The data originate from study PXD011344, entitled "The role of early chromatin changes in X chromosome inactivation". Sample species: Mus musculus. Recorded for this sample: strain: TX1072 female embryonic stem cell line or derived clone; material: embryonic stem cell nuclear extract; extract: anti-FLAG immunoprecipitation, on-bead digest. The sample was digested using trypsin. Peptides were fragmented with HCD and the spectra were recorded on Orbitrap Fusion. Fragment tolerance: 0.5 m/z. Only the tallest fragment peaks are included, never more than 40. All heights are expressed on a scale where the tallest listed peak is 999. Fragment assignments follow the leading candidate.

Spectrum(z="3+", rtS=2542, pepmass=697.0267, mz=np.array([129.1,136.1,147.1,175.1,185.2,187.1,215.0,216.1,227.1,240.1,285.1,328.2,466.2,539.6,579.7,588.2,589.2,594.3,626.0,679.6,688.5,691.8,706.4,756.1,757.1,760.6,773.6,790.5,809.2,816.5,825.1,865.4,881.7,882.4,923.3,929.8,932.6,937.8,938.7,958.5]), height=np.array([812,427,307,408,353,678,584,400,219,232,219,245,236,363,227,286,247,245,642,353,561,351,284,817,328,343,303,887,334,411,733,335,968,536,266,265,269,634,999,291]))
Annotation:
- y1+ +R, 175.1
- y5++, 285.1
- y19++, 937.8
- b6+, 688.5
- b11++, 588.2
- b11-H2O++ or b11-NH3++, 579.7
Putative peptide: KSMEVLSITDAGSGGSPVPTR [0.90]
Molecular formula: C87H149N25O32S; Intensity explained: 13%; Protein match: Serine/threonine-protein kinase BRSK1 (Brsk1, Q5RJI5); Protein's organism: Mus musculus; Observed mass: 2088.058 Da; Order not fixed by the main ion series: K1-S2, M3-L6, S7-A11, G12-S16, P17-T20